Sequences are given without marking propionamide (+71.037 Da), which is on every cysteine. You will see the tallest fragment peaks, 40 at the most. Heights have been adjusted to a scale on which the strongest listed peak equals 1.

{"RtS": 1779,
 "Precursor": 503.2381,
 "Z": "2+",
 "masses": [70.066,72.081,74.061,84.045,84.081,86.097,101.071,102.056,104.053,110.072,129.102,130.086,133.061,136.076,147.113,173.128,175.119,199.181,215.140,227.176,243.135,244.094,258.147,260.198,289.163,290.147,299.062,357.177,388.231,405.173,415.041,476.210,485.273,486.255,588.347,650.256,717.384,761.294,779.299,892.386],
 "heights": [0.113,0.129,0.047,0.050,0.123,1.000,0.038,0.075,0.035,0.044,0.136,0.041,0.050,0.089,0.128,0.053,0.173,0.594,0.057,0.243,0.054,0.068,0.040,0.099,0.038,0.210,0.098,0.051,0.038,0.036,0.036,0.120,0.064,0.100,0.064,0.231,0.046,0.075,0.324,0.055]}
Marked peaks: 86.097 is imm L/I; 199.181 is a2; 779.299 is y6; 227.176 is b2; 650.256 is y5; 290.147 is y2; 175.119 is y1; 476.210 is y4; 761.294 is y6-H2O; 102.056 is imm E; 215.140 is int(LE-CO); 892.386 is y7; 243.135 is int(LE); 84.045 is imm E-H2O; 405.173 is y3
Suggested sequence: LLECADDR
Assignment confidence: 0.99
Mods: only the fixed ones
Chemical formula: C40H68N12O16S
Calculated mass: 1004.4597 Da
Backbone bonds with an ion: 7 of 7
Measured neutral mass: 1004.462 Da
Specificity: one end was not made by the enzyme
Stretches of unproven order: none

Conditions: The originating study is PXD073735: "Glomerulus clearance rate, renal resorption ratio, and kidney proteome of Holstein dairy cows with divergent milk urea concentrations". Organism of origin: Bos taurus. Sample conditions: strain: German Holstein; material: kidney cortex and medulla; medium: total mixed ration, 15% crude protein. Digestion protease: trypsin. Instrument for these spectra: Q Exactive HF.